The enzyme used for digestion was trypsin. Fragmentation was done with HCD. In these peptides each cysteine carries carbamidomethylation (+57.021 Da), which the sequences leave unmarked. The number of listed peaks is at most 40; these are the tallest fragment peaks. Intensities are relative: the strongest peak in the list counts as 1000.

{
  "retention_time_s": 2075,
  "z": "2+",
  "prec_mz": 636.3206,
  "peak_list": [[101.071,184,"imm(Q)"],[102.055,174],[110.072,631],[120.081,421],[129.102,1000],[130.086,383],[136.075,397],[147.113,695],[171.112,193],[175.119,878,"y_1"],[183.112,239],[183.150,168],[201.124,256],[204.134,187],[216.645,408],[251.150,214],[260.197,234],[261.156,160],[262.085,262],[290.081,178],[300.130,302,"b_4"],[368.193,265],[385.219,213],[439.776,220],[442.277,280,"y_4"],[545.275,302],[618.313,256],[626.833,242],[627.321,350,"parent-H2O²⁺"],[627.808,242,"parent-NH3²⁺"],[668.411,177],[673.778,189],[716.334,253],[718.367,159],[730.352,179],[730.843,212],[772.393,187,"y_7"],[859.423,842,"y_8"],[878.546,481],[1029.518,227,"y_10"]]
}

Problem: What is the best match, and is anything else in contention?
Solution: GGQGISSQDGPLR (confident, 99%)

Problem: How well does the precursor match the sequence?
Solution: Compared with the calculated m/z (636.3206), the error amounts to +0.1 ppm.

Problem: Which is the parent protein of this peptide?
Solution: Gasdermin-E (Gsdme, Q9Z2D3), residues 271 to 283.

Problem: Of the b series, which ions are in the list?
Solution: b4.